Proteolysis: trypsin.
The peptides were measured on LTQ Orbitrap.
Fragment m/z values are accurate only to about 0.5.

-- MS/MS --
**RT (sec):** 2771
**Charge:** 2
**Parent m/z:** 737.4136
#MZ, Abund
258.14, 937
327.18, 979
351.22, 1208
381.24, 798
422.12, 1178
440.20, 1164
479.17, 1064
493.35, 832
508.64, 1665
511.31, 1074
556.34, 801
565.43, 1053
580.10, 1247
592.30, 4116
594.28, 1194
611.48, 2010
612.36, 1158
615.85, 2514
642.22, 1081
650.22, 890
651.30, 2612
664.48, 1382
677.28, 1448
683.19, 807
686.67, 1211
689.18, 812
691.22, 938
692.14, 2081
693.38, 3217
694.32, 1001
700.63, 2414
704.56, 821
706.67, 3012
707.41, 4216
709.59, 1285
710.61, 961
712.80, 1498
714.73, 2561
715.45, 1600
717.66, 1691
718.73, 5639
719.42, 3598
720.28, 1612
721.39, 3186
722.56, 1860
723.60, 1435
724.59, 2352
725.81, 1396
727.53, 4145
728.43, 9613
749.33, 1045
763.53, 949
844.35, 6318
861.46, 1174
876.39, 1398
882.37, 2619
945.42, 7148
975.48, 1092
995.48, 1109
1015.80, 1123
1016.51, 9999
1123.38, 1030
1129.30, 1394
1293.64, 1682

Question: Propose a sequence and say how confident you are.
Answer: {"TAATIATHDLQAVR[+6.0201]": "near certain, 99%"}

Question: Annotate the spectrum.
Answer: 351.22 y3 +AVR[+6.0201], 479.17 y4 +Q, 592.30 y5 +L, 707.41 y6 +D, 844.35 y7 +H, 945.42 y8 +T, 1016.51 y9 +A, 565.43 y10++ +I, 615.85 y11++ +T, 651.30 y12++ +A, 882.37 b9, 995.48 b10 +L, 1123.38 b11 +Q, 1293.64 b13 +AV, 327.18 b4-H2O, 440.20 b5-H2O, 511.31 b6-H2O, 749.33 b8-H2O, 728.43 parent-H2O++

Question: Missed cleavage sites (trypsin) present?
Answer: The peptide contains none.

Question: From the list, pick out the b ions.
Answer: b9, b10, b11 and b13.

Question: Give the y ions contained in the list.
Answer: y3, y4, y5, y6, y7, y8, y9, y10, y11 and y12.